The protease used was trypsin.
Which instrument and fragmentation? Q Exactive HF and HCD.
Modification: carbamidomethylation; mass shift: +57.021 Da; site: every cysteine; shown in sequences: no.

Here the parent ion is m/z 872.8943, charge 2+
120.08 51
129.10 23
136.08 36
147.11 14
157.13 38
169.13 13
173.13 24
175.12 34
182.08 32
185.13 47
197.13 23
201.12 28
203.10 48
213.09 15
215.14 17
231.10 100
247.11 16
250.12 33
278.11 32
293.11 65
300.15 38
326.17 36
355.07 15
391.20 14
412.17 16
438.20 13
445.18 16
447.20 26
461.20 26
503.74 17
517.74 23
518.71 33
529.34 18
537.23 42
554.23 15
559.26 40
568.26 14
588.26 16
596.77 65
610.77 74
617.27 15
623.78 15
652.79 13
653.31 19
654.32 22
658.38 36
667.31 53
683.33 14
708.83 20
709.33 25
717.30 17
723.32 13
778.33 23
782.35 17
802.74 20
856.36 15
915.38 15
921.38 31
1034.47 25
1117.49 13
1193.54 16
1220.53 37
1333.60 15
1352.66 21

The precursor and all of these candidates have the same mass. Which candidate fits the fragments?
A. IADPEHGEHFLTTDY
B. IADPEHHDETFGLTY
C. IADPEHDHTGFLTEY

The answer is IADPEHDHTGFLTEY, option C.

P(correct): 99%
Annotated peaks: y_1 at 182.08; y_3 at 412.17; y_12++ at 723.32; b_2 at 185.13; b_3 at 300.15; b_7 at 778.33; b_8 at 915.38; b_10++ at 537.23; b_11 at 1220.53; b_11++ at 610.77; b_12 at 1333.60; b_12++ at 667.31; b_14++ at 782.35; y_2-H2O at 293.11; y_5-H2O at 654.32; b_13-H2O++ at 708.83; a_2 at 157.13; immonium F at 120.08; immonium Y at 136.08; b_13-H2O++ M+1 at 709.33